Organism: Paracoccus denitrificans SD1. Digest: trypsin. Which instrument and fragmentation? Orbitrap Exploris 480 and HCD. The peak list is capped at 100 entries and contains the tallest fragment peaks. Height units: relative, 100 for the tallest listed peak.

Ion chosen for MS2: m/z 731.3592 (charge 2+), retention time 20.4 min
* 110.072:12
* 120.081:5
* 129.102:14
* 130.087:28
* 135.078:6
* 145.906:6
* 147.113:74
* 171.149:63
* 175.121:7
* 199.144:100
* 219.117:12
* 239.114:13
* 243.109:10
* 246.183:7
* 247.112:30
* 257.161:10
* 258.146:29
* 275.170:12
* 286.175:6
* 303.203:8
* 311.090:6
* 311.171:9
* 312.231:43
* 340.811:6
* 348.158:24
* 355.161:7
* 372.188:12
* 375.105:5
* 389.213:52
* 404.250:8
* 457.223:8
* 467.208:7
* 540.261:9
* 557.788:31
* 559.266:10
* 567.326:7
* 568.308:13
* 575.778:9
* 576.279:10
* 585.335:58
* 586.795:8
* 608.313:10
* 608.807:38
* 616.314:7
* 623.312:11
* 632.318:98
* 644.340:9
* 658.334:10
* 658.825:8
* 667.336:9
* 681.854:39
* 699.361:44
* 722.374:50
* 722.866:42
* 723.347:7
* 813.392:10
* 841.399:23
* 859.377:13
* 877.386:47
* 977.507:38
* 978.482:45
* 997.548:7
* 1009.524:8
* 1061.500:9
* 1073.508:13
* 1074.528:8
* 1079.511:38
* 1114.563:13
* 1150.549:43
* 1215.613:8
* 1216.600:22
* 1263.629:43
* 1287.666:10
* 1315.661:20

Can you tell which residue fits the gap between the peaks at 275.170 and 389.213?
It works out to 114.043, which fits asparagine (N) (residue mass 114.043).

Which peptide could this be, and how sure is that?
M[Oxidation]VTHGSTFPVNQK, probability 0.99

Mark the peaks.
y1 = 147.113, y5 = 585.335, y3 = 389.213, b8 = 877.386, p-CH4SO^2 = 699.361, y9 = 977.507, y10^2 = 557.788, b2 = 247.112, y2-NH3 = 258.146, y1-NH3 = 130.087, b3 = 348.158, y1-H2O = 129.102, b8-H2O = 859.377, b10 = 1073.508, y10 = 1114.563, y5-NH3 = 568.308, y2 = 275.170, y3-NH3 = 372.188, immonium H = 110.072, a2 = 219.117, y2-H2O = 257.161, y11^2 = 608.313, b8-CH4SO = 813.392, internal-PVN = 311.171, y11 = 1215.613, b4-H2O = 467.208, immonium F = 120.081

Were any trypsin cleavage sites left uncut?
Missed cleavages: none.